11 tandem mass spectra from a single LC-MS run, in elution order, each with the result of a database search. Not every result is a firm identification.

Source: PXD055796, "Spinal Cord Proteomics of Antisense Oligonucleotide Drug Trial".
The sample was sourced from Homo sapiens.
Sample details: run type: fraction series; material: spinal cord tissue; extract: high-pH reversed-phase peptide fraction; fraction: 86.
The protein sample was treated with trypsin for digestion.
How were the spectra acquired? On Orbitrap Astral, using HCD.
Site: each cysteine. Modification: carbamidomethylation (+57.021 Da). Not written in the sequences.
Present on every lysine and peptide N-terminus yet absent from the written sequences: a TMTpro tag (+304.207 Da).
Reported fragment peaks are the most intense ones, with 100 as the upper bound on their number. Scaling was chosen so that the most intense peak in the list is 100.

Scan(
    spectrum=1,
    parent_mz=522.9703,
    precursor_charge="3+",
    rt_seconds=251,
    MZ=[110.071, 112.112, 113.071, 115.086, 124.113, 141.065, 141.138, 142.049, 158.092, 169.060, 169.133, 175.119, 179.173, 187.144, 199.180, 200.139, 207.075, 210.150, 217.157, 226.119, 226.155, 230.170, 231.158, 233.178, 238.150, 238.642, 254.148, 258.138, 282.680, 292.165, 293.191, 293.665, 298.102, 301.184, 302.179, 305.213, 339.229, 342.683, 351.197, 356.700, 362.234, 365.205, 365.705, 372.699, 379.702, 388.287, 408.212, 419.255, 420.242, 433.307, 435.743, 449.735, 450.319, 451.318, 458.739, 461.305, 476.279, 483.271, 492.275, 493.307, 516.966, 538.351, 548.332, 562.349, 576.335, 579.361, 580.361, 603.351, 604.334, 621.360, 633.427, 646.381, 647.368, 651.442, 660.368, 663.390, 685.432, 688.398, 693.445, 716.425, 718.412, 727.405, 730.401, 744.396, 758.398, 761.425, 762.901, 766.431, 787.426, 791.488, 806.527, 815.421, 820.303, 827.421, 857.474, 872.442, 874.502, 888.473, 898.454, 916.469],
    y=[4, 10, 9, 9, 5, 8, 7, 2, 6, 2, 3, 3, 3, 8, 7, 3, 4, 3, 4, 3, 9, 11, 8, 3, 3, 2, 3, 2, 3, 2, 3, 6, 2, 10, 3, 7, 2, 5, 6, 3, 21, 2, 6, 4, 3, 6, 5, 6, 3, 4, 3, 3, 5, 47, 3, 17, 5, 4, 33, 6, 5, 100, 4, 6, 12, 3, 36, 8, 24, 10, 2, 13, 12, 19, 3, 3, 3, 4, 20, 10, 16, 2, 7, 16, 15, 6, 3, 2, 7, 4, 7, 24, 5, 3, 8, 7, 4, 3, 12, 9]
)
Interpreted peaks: 451.318: y1+ | 538.351: y2+ | 651.442: y3+ | 362.234: b1+ | 461.305: b2+ | 576.335: b3+ | 647.368: b4+ | 758.398: b5+ | 815.421: b6+ | 916.469: b7+ | 633.427: y3-H2O+ | 791.488: y5-H2O+ | 898.454: b7-H2O+ | 433.307: a2+ | 548.332: a3+ | 730.401: a5+ | 787.426: a6+ | 888.473: a7+ | 516.966: precursor-H2O+++ | 298.102: internal DAQ(-nh3) | 305.213: whole tag
Suggested sequence: GVDAQ(-nh3)GTLSK (medium, 75%) / something unlisted (very low, 25%)

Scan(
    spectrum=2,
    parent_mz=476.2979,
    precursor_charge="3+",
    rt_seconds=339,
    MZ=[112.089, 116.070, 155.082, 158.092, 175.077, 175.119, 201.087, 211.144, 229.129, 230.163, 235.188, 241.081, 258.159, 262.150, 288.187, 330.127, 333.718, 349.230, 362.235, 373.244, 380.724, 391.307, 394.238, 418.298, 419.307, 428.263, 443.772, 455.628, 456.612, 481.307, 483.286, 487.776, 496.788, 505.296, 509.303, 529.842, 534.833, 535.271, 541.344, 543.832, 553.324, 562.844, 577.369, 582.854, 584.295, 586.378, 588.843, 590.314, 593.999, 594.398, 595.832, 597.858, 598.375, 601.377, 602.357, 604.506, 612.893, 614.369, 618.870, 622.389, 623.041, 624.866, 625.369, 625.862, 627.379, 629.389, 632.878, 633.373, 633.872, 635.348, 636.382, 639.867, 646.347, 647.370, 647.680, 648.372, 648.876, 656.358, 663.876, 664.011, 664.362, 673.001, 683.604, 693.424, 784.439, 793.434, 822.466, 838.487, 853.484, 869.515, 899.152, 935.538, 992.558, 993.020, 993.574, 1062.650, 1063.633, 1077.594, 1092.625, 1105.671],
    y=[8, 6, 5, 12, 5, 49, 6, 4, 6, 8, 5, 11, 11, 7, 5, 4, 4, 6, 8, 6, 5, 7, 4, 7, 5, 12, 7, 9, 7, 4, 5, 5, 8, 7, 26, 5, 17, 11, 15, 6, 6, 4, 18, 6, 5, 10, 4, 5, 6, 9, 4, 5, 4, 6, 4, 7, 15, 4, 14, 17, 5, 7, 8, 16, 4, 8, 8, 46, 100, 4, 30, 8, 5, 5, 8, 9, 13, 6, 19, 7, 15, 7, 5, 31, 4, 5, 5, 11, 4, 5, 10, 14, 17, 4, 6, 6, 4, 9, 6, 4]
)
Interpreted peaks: 175.119: y1+ | 428.263: y4+ | 541.344: y5+ | 349.230: y6++ | 505.296: y10++ | 418.298: b1+ | 629.389: b4+ | 443.772: b6++ | 534.833: b8++ | 158.092: y1-NH3+ | 229.129: y2-NH3+ | 838.487: y8-NH3+ | 935.538: y9-NH3+ | 992.558: y10-NH3+ | 496.788: y10-NH3++ | 869.515: b6-NH3+ | 582.854: b9-NH3++
Suggested sequence: LGPGTRLS(-h2o)LAR (fairly high, 85%) / something unlisted (very low, 15%)
Stretches of unproven order: G2-G4, L9-A10

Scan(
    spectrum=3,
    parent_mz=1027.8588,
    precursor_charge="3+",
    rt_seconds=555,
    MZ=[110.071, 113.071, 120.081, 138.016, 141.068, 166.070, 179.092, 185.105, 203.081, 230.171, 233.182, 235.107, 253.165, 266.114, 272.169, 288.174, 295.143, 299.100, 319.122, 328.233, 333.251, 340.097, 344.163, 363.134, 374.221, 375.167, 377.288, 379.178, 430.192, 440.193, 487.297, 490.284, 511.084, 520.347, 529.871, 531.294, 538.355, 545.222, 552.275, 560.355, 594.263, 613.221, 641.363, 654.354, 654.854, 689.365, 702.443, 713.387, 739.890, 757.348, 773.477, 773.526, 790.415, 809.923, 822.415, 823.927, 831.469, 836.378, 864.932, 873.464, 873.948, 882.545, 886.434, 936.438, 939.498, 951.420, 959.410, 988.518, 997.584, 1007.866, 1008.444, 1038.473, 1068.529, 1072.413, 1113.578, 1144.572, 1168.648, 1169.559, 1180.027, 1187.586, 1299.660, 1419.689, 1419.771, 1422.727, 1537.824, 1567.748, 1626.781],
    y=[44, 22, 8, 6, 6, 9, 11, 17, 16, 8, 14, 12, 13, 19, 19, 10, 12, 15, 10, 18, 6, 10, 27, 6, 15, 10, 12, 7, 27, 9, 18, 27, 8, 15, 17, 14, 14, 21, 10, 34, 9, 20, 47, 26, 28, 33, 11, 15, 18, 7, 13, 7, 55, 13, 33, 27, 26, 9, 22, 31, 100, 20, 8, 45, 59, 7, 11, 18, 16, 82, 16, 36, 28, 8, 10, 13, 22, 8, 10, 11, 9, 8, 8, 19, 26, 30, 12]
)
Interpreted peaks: 272.169: y2+ | 702.443: b4+ | 773.477: b5+ | 997.584: b7+ | 654.354: b9++ | 1422.727: b10+ | 490.284: b7-H2O++ | 939.498: b15-H2O++ | 988.518: b16-NH3++ | 110.071: imm(H) | 120.081: imm(F) | 654.854: b9++ 13C
Suggested sequence: VINAAHSFYN(deam)GTTTLPISDEDRTPR at M+1 (low, 40%) / something unlisted (low, 60%)

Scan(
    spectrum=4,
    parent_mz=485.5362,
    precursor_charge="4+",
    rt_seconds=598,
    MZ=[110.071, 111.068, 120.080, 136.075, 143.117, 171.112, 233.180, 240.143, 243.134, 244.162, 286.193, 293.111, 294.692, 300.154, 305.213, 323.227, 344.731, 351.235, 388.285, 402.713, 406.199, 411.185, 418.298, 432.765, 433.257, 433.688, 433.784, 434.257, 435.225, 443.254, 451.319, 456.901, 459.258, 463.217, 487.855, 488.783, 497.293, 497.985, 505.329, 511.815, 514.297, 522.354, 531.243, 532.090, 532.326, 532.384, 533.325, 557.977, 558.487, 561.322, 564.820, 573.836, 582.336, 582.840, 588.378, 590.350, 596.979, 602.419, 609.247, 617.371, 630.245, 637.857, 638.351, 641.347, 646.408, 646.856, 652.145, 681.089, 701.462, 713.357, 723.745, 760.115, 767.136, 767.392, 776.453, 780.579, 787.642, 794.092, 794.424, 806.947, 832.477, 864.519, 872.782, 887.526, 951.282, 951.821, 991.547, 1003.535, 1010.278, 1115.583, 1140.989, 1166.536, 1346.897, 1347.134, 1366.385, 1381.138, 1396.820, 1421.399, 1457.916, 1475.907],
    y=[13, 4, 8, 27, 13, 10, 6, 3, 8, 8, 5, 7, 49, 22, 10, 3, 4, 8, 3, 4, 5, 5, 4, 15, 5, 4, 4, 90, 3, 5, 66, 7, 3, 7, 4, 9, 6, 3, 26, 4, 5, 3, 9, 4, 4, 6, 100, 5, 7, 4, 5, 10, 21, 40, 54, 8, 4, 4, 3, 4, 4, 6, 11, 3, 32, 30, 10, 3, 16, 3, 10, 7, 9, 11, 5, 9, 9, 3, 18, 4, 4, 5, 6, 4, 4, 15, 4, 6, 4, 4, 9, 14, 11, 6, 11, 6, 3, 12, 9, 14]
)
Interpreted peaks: 451.319: y1+ | 588.378: y2+ | 294.692: y2++ | 701.462: y3+ | 351.235: y3++ | 864.519: y4+ | 432.765: y4++ | 582.336: y7++ | 646.856: y8++ | 434.257: b1+ | 533.325: b2+ | 646.408: b3+ | 832.477: b5+ | 637.857: y8-H2O++ | 638.351: y8-NH3++ | 505.329: a2+ | 143.117: internal GL-CO | 171.112: internal GL | 243.134: internal LE | 293.111: internal EY | 300.154: internal LEG | 406.199: internal LEY | 463.217: internal GLEY | 110.071: imm(H) | 136.075: imm(Y) | 305.213: whole tag | 582.840: y7++ 13C
Suggested sequence: EVLEGLEYLHK at M+1 (high, 99%)
Stretches of unproven order: L6-E7

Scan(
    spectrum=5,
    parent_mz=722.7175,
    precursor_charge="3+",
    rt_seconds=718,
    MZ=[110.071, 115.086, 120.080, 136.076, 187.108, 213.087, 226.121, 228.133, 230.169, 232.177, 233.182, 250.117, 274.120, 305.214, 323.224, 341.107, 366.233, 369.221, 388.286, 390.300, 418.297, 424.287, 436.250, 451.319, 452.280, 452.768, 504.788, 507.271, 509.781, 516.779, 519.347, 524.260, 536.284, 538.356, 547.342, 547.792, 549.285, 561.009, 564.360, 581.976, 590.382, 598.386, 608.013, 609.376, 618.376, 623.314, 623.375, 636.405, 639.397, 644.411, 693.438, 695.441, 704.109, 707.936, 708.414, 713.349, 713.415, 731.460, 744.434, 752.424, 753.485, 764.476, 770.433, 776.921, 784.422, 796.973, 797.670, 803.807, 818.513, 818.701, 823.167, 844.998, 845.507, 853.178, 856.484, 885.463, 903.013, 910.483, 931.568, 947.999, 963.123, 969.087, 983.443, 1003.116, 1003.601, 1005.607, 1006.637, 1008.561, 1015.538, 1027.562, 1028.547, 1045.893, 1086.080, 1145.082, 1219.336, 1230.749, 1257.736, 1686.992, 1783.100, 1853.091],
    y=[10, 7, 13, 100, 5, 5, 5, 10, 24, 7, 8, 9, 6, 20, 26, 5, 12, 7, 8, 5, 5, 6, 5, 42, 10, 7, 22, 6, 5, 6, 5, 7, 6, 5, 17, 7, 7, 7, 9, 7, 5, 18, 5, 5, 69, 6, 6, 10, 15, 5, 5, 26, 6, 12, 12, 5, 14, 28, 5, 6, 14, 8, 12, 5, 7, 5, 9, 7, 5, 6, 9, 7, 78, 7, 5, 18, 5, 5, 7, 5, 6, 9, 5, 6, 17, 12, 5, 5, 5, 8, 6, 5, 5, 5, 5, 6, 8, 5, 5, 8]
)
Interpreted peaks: 451.319: y1+ | 598.386: y2+ | 713.415: y3+ | 770.433: y4+ | 885.463: y5+ | 418.297: b1+ | 547.342: b2+ | 618.376: b3+ | 731.460: b4+ | 845.507: b5+ | 1008.561: b6+ | 752.424: y4-H2O+ | 390.300: a1+ | 519.347: a2+ | 590.382: a3+ | 274.120: internal MAA | 120.080: imm(F) | 136.076: imm(Y) | 305.214: whole tag
Suggested sequence: LEAINYMAADGDFK (high, 99%)
Stretches of unproven order: M7-A9

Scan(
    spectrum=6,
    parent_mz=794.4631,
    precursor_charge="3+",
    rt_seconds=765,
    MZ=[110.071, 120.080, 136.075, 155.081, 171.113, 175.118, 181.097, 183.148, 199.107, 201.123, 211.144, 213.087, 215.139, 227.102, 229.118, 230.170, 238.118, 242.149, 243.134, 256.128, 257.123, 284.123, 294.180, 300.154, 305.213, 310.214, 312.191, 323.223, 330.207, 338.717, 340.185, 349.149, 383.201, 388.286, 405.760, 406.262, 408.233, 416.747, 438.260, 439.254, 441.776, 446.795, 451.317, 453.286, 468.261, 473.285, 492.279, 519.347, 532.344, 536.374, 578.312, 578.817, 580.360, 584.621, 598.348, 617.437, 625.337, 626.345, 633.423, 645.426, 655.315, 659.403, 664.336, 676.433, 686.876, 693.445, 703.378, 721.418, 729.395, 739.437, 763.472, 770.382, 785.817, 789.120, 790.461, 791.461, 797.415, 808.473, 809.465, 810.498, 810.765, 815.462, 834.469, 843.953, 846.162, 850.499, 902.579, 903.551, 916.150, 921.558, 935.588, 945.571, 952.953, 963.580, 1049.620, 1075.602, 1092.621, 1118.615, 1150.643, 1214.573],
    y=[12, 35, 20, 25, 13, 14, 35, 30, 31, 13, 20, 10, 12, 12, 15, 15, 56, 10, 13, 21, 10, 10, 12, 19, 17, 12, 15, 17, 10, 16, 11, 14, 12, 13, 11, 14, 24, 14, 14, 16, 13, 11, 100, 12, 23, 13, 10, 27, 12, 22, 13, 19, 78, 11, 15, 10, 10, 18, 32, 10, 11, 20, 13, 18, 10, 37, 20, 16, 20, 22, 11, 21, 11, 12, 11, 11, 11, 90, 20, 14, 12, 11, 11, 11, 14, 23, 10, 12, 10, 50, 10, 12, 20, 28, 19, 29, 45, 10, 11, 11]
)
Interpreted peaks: 451.317: y1+ | 580.360: y2+ | 693.445: y3+ | 808.473: y4+ | 921.558: y5+ | 406.262: b1+ | 519.347: b2+ | 676.433: b3+ | 338.717: b3++ | 763.472: b4+ | 850.499: b5+ | 963.580: b6+ | 1092.621: b7+ | 790.461: y4-H2O+ | 903.551: y5-H2O+ | 659.403: b3-NH3+ | 330.207: b3-NH3++ | 416.747: b5-H2O++ | 945.571: b6-H2O+ | 473.285: b6-H2O++ | 1075.602: b7-NH3+ | 935.588: a6+ | 238.118: internal GPT-H2O | 256.128: internal GPT | 284.123: internal EGP | 294.180: internal PTI-H2O | 300.154: internal LEG | 312.191: internal PTI | 305.213: whole tag
Suggested sequence: TLR(cit)SSLEGPTILDIEK (fairly high, 90%)
Stretches of unproven order: G8-I11

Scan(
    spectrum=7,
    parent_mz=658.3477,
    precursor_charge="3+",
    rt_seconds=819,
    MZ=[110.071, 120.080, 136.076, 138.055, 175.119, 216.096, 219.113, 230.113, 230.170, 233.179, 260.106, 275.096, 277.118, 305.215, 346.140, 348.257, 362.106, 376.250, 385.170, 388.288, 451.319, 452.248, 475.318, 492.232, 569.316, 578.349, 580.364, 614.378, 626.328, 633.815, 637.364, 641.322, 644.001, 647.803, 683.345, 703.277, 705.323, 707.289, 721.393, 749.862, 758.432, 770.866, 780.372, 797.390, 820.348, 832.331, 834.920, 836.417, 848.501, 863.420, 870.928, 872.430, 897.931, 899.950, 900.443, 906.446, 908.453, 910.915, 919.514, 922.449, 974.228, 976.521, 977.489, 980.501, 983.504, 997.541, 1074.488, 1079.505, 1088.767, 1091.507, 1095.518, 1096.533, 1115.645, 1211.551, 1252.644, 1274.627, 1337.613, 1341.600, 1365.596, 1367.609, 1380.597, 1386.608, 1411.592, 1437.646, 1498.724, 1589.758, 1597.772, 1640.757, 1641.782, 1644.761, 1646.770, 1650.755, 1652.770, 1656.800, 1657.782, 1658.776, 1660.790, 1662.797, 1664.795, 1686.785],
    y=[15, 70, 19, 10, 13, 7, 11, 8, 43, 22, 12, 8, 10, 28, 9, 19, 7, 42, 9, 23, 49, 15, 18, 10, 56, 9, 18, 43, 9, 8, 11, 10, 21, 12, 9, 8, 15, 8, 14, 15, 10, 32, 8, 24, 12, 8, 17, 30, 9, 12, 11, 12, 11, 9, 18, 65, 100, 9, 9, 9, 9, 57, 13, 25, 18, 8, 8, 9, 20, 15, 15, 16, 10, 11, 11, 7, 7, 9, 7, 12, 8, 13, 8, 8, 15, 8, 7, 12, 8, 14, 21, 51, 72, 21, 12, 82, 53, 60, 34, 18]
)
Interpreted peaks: none
Suggested sequence: unidentified

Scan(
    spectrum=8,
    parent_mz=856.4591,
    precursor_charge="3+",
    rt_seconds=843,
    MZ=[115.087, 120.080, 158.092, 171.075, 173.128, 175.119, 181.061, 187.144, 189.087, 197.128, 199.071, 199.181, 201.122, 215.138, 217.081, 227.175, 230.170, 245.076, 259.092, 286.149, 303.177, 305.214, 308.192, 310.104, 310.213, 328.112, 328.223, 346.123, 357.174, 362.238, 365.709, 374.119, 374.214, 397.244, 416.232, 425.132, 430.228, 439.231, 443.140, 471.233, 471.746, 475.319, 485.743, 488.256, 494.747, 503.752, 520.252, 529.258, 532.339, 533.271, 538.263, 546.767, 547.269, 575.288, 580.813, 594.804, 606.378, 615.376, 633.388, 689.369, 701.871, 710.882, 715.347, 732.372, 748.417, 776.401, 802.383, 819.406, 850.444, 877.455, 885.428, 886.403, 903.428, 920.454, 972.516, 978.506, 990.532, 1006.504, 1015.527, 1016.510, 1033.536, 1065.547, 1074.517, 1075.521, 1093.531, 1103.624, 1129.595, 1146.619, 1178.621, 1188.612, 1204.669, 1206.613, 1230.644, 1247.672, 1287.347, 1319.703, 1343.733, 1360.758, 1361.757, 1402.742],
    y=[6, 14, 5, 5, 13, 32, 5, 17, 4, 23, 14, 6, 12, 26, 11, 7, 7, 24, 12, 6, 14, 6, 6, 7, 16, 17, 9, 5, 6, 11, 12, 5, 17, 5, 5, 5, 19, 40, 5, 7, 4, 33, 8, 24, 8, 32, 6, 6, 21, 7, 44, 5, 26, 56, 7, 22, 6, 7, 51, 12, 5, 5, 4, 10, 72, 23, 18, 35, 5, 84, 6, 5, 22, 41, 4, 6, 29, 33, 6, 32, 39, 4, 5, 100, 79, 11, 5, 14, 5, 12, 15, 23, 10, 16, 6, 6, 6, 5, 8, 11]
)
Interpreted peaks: 175.119: y1+ | 303.177: y2+ | 374.214: y3+ | 732.372: y6+ | 819.406: y7+ | 920.454: y8+ | 1033.536: y9+ | 1146.619: y10+ | 1247.672: y11+ | 1360.758: y12+ | 362.238: b1+ | 475.319: b2+ | 532.339: b3+ | 633.388: b4+ | 748.417: b5+ | 877.455: b6+ | 1006.504: b7+ | 1093.531: b8+ | 1206.613: b9+ | 1319.703: b10+ | 158.092: y1-NH3+ | 286.149: y2-NH3+ | 471.233: y4-H2O+ | 715.347: y6-NH3+ | 802.383: y7-NH3+ | 903.428: y8-NH3+ | 1015.527: y9-H2O+ | 1016.510: y9-NH3+ | 1129.595: y10-NH3+ | 1230.644: y11-NH3+ | 1343.733: y12-NH3+ | 615.376: b4-H2O+ | 1075.521: b8-H2O+ | 1188.612: b9-H2O+ | 1402.742: b11-H2O+ | 978.506: a7+ | 1178.621: a9+ | 850.444: precursor-NH3+++ | 171.075: internal TS-H2O | 173.128: internal SI-CO | 187.144: internal LT-CO | 189.087: internal TS | 197.128: internal LT-H2O | 199.071: internal TD-H2O | 199.181: internal IL-CO | 201.122: internal SI | 215.138: internal LT | 217.081: internal TD | 227.175: internal IL | 245.076: internal DE | 259.092: internal EE | 310.213: internal ILT-H2O | 328.112: internal TDE-H2O | 328.223: internal ILT | 346.123: internal TDE | 374.119: internal DEE | 305.214: whole tag | 1361.757: y12+ 13C
Suggested sequence: GLGTDEESILTLLTSRSN(deam)AQR at M+1 (fairly high, 90%)
Stretches of unproven order: R16-N18

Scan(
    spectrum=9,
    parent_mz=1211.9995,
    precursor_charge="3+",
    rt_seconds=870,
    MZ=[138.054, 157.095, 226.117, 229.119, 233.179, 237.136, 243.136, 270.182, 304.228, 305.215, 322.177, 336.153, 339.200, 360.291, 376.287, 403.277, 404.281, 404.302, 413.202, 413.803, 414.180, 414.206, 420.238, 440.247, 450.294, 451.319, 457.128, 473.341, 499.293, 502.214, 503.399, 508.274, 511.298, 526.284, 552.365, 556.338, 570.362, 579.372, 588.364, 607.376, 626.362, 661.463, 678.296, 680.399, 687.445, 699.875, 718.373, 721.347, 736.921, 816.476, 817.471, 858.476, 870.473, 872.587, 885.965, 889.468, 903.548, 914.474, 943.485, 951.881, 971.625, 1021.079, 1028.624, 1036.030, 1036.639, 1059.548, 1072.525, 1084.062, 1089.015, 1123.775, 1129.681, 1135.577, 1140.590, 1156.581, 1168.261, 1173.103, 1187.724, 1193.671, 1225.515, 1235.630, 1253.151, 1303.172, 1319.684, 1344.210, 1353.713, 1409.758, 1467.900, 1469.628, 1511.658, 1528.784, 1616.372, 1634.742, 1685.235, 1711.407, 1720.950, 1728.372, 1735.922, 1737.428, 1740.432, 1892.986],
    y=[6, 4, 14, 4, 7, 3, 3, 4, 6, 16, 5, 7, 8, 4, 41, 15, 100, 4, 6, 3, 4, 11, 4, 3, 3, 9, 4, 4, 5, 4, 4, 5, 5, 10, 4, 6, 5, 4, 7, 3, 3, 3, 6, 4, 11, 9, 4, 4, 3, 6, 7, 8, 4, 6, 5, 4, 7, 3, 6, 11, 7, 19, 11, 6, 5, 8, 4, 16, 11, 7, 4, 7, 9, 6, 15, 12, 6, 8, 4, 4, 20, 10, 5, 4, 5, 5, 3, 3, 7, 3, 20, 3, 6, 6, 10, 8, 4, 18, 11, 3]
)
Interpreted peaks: 451.319: y1+ | 552.365: y2+ | 404.281: b1+ | 588.364: b3+ | 687.445: b4+ | 816.476: b5+ | 1028.624: b7+ | 1129.681: b8+ | 570.362: b3-H2O+ | 376.287: a1+ | 473.341: a2+ | 413.202: internal PSVE | 508.274: internal PQ(deam)LPA | 526.284: internal PSVEI | 305.215: whole tag
Suggested sequence: VPSVEIVTPQ(deam)LPAVEIEEGRLEM(ox)IETK at M+2 (very low, 35%) / VPSVEIVTPQLPAVEIEEGRLEM(ox)IETK at M+3 (very low, 25%) / something unlisted (low, 40%)
Deamidation and a 13C precursor both add about 1 Da.

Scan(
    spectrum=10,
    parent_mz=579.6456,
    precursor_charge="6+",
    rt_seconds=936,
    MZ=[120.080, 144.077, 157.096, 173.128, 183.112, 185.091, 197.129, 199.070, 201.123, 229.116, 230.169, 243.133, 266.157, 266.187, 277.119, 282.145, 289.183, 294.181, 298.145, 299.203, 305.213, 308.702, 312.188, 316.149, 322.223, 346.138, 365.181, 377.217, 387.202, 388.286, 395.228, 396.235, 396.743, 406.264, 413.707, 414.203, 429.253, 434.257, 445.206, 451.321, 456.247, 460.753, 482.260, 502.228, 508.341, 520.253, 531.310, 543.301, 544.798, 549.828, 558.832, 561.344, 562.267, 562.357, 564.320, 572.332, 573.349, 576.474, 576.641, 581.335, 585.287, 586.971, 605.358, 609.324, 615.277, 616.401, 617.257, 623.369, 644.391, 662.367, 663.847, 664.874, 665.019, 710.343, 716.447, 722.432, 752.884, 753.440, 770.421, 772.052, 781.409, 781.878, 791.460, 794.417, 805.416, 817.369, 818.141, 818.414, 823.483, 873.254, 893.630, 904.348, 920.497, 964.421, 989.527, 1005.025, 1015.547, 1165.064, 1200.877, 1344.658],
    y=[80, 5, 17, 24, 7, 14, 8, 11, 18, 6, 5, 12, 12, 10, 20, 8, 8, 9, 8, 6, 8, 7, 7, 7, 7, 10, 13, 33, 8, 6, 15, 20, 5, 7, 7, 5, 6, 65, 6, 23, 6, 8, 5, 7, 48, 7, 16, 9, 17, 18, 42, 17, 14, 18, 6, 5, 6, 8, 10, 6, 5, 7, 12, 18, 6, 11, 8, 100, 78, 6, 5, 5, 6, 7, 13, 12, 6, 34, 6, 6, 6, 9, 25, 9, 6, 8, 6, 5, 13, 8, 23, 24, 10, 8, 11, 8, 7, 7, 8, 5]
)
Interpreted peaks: 451.321: y1+ | 508.341: y2+ | 623.369: y3+ | 312.188: y3++ | 722.432: y4+ | 823.483: y5+ | 558.832: y8++ | 434.257: b1+ | 531.310: b2+ | 644.391: b3+ | 791.460: b4+ | 920.497: b5+ | 605.358: y3-H2O+ | 549.828: y8-H2O++ | 989.527: b6-H2O+ | 406.264: a1+ | 616.401: a3+ | 576.474: precursor-H2O^6 | 576.641: precursor-NH3^6 | 157.096: internal SP-CO | 173.128: internal VT-CO | 183.112: internal VT-H2O | 185.091: internal SP | 197.129: internal PV | 201.123: internal VT | 229.116: internal LD | 243.133: internal LE | 277.119: internal FE | 282.145: internal SPP | 294.181: internal PPV | 316.149: internal ESV | 395.228: internal PPVT | 456.247: internal NLEV | 609.324: internal PPVTVN(deam) | 120.080: imm(F) | 305.213: whole tag
Suggested sequence: EPLFESVTSLDSFGNLEVSPPVTVN(deam)GK at M+1 (fairly high, 90%)
Stretches of unproven order: S6-S19, P20-V22

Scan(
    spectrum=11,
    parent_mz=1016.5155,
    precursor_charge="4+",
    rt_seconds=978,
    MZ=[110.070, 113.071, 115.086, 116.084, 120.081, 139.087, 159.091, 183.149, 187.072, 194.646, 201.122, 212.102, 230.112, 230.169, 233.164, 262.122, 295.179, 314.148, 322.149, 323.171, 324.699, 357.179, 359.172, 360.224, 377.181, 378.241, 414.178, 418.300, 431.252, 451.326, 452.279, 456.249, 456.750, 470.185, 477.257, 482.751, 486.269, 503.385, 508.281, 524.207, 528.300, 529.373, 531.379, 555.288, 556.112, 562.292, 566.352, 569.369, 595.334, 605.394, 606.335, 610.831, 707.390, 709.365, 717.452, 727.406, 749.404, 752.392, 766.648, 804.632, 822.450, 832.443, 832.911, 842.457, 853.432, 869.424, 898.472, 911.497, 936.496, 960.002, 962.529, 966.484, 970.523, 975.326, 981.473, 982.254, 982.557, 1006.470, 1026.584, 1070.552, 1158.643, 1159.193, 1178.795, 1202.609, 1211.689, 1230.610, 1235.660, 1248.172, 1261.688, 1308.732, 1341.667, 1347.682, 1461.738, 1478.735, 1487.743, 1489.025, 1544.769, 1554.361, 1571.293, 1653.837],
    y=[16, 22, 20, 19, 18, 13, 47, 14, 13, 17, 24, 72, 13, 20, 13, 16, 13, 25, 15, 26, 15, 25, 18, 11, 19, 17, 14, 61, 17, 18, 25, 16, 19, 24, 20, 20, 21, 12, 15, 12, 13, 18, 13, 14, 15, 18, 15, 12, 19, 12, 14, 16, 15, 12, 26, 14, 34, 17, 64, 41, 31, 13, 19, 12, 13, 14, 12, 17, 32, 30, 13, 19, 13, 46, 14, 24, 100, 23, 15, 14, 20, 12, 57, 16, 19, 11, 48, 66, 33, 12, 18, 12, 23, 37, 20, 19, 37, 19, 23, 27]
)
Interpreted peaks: 451.326: y1+ | 566.352: y2+ | 853.432: y5+ | 981.473: y6+ | 832.911: y13++ | 709.365: b4+ | 822.450: b5+ | 936.496: b6+ | 1235.660: b8+ | 1478.735: b10+ | 1341.667: y23-NH3++ | 1461.738: b10-NH3+ | 120.081: imm(F) | 159.091: imm(W)
Suggested sequence: TESSLNWLQDPAFVASAYIPESLGSLQGDDDK at M+1 (fairly high, 90%)
Stretches of unproven order: T1-S4, W7-L8, Q9-D10, P11-I19, P20-L26, G28-D30